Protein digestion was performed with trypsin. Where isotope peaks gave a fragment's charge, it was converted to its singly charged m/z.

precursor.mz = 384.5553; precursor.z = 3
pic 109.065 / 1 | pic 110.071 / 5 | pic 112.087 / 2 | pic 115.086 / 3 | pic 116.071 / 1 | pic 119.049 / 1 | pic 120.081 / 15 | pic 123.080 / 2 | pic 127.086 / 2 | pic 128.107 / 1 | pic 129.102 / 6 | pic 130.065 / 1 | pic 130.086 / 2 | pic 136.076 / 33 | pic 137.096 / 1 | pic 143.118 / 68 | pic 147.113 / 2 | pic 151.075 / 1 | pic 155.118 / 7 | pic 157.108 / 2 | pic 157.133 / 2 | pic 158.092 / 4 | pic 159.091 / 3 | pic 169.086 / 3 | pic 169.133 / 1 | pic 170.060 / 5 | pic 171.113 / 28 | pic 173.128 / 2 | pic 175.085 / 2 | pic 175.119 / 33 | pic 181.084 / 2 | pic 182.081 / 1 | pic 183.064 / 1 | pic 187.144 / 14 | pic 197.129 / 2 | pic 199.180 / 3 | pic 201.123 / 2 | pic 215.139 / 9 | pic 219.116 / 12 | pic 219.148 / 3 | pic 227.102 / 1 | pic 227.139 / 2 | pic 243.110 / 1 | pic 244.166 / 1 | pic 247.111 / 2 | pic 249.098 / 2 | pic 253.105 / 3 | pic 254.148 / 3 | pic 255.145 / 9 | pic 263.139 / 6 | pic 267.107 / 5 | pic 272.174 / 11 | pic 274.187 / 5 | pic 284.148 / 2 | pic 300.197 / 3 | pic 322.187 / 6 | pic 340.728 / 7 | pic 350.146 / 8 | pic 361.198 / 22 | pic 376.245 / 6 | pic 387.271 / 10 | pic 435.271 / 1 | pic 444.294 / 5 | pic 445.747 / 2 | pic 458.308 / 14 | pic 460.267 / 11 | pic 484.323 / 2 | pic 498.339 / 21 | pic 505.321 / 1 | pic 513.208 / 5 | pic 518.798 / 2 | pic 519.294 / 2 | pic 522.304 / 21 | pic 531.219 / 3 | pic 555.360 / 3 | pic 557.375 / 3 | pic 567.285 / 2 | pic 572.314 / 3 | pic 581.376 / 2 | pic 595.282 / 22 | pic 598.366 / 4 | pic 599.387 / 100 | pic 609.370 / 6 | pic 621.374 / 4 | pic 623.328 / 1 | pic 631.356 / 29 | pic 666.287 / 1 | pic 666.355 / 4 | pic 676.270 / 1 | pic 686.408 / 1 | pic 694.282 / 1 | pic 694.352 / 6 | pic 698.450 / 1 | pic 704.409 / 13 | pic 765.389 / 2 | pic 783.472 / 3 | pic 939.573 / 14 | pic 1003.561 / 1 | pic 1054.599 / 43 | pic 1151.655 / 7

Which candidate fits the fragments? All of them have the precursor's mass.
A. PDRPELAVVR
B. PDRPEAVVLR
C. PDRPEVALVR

C; PDRPEVALVR.

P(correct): 99%
Peaks accounted for: y9+ at 1054.599 | y1+ at 175.119 | b5+ at 595.282 | y4+ at 458.308 | y8+ at 939.573 | y3+ at 387.271 | parent+ at 1151.655 | b6+ at 694.352 | y2+ at 274.187 | a6+ at 666.355 | y1-NH3+ at 158.092 | y7+ at 783.472 | y5+ at 557.375 | imm. R-NH3 at 112.087 | b7+ at 765.389 | a5+ at 567.285 | y9-NH3++ at 519.294 | y9-H2O++ at 518.798 | y1-H2O+ at 157.108